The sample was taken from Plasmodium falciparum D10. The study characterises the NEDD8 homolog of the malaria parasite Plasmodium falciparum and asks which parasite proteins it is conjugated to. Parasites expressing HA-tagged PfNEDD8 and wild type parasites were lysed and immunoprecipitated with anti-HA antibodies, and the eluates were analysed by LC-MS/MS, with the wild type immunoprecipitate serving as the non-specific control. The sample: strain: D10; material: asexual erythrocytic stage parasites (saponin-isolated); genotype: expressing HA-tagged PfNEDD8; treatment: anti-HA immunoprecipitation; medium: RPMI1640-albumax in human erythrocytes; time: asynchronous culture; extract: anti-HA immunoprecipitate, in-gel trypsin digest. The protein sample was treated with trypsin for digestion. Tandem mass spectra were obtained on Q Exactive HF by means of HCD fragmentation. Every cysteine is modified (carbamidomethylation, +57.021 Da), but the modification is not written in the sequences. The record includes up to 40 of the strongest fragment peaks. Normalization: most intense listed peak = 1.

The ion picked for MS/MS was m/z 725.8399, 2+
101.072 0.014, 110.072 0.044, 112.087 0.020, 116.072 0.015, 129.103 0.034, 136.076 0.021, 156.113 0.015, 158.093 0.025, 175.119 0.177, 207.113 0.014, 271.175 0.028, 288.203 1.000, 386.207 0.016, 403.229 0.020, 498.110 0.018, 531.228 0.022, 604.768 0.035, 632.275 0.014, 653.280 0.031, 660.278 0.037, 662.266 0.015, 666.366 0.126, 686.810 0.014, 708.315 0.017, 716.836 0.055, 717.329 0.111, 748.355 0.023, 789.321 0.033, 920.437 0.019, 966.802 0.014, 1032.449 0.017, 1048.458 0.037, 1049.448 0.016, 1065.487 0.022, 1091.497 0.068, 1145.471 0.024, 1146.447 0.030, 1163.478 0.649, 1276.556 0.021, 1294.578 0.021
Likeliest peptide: KNHEEEMKDLR with a sodium ion in place of a proton (+21.982 Da) (unlocalised) [high, 90%]
Measured neutral mass: 1449.665 Da
Annotated peaks: y2 = 288.203; b9 = 1163.478; y1 = 175.119; parent-NH3++ = 717.329; parent-H2O++ = 716.836; imm H = 110.072; b5 = 660.278; b8 = 1048.458; y9++ = 604.768; b6 = 789.321; y10-NH3++ = 653.280; b9-NH3 = 1146.447; y2-NH3 = 271.175; y1-NH3 = 158.093; b9-H2O = 1145.471; b4 = 531.228; b10 = 1276.556; imm R-NH3 = 112.087; y3 = 403.229; y7 = 920.437; y3-NH3 = 386.207; a5 = 632.275